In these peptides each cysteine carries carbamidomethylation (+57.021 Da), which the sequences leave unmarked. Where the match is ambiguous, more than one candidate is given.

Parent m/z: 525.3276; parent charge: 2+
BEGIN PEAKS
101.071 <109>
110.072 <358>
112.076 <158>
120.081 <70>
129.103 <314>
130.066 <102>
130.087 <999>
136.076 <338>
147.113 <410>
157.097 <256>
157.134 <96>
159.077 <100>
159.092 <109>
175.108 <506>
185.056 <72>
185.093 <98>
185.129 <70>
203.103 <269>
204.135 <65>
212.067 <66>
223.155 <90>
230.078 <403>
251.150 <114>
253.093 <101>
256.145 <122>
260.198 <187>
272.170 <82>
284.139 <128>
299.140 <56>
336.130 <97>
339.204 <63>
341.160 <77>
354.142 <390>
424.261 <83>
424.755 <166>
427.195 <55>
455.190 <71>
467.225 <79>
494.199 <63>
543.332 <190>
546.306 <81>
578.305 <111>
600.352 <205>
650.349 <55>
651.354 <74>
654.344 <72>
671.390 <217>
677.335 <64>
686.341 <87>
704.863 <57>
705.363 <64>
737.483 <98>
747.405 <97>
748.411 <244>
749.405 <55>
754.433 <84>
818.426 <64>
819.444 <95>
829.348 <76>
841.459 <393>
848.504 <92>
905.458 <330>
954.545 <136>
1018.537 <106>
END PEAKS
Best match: LAQGLLHLGK (confidence 90%)
Modifications: none
Elemental formula: C48H84N14O12
Calculated mass: 1048.6393 Da
Intensity explained: 26%
Cleavages seen: 3 of 9
Measured neutral mass: 1048.641 Da
Assigned peaks:
101.071  immonium Q
110.072  immonium H
129.103  y1-H2O
130.087  y1-NH3
147.113  y1
157.134  a2
185.129  b2
204.135  y2
424.755  y8-NH3++
848.504  y8-NH3

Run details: Enzyme: trypsin. MS2 fragmentation method: HCD.